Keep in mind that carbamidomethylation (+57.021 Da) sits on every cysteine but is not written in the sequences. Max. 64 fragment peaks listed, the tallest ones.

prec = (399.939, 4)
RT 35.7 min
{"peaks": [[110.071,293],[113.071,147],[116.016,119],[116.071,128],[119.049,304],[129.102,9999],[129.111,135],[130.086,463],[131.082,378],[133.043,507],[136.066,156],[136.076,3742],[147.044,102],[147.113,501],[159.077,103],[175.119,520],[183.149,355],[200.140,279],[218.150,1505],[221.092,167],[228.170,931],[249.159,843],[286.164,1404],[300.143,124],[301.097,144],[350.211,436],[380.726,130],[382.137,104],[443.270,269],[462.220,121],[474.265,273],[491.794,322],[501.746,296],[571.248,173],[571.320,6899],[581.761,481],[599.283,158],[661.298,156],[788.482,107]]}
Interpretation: LYGTCSTSKHEDAK - 90%
Theoretical neutral mass: 1595.7250 Da | Explained intensity: 58% | Backbone bonds with an ion: 6 of 13 | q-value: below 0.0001 | Neutral mass: 1595.727 Da | Order taken from the database: L1-T4, S6-K9, E11-D12
Marked peaks:
147.113 → y1+
218.150 → y2+
462.220 → y4+
599.283 → y5+
300.143 → y5++
501.746 → y9++
581.761 → y10++
129.102 → y1-H2O+
130.086 → y1-NH3+
200.140 → y2-H2O+
249.159 → a2+
382.137 → internal-HED
110.071 → immonium H
133.043 → immonium C(cam)
136.076 → immonium Y

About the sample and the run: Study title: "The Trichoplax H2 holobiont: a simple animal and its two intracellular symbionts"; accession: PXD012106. The sample derives from Trichoplax sp. H2. FASP digestion of pooled Trichoplax (10 or 30 animals), 0.8-3 ug peptide, nanoLC 75 cm C18 column with 460 min gradient, Q Exactive Plus. The enzyme used for digestion was trypsin. The fragments were produced by HCD.